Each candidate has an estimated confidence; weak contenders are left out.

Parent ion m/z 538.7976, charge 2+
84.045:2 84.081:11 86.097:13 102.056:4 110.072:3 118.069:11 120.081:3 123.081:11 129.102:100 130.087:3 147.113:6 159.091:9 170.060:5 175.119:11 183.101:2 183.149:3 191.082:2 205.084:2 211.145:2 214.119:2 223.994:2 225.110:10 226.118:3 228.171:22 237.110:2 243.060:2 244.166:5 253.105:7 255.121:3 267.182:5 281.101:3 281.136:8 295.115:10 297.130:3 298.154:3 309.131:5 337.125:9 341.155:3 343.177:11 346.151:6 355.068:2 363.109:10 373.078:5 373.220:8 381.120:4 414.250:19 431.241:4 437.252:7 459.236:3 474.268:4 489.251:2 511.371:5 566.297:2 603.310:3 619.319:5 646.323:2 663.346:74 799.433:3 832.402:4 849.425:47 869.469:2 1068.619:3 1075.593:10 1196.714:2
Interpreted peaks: 663.346 -> y5, 849.425 -> y6, 228.171 -> b2, 414.250 -> b3, 175.119 -> y1, 84.081 -> imm K-NH3, 159.091 -> imm W, 437.252 -> y3, 102.056 -> imm E, 832.402 -> y6-NH3, 84.045 -> imm E-H2O, 211.145 -> b2-NH3, 566.297 -> y4, 646.323 -> y5-NH3
Best match: VKWPEYVR
Certainty: confident, 99%
Calculated mass: 1075.5815 Da; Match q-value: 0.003; Specificity: one end was not made by the enzyme

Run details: This one is from Saccharomyces cerevisiae. Recorded for this sample: material: cell lysate; extract: GFP-Trap immunoprecipitate. Proteins were proteolysed with trypsin. Acquisition was done on Q Exactive HF. Multiply charged fragments may be listed at their singly charged m/z, since the data were charge-deconvoluted.